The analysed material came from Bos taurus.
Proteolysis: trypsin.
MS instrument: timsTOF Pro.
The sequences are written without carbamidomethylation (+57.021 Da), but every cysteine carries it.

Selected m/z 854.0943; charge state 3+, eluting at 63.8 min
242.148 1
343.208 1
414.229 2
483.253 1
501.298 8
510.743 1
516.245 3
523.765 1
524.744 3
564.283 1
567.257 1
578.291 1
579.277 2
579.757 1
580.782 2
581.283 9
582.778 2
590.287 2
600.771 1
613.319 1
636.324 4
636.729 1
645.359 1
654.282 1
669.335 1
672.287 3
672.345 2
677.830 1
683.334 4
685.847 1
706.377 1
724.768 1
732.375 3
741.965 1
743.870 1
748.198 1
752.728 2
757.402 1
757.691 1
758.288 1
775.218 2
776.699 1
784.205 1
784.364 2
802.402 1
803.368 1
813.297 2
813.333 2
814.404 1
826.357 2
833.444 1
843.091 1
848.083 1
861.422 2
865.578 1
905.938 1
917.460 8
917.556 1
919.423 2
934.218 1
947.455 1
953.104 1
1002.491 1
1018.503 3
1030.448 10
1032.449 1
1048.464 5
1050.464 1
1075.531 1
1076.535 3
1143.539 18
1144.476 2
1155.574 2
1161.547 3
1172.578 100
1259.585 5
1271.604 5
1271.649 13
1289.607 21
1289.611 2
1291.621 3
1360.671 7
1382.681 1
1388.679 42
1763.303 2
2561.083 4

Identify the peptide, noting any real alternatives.
AHM[Oxidation]VTLDYTLQVPGTGQSGSPGLSK
ID confidence: 99%
Competing matches: none

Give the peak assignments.
1172.58 is y13; 1388.68 is b12; 1143.54 is b10-H2O; 1271.65 is y14; 1030.45 is b9-H2O; 581.28 is b10^2; 917.46 is y10; 501.30 is y5; 1048.46 is b9; 1271.60 is b11-H2O; 636.32 is y14^2; 524.74 is b9^2; 1018.50 is y11; 1161.55 is b10; 732.38 is y8; 1289.61 is b11; 1155.57 is y13-NH3; 784.36 is b7; 1075.53 is y12; 578.29 is y13-NH3^2; 645.36 is y7; 905.94 is b17-H2O^2; 848.08 is precursor-H2O^3; 242.15 is y5-H2O^2; 1382.68 is y15-NH3; 669.34 is b6; 685.85 is b12-H2O^2

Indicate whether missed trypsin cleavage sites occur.
None were missed.

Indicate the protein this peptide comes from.
Glycine N-methyltransferase (GNMT, A0ABI0P0W8), residues 233 to 257; the same sequence is also encoded elsewhere (other genes: 1).

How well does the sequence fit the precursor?
Using the theoretical m/z of 854.0952, one obtains an error of -1.1 ppm.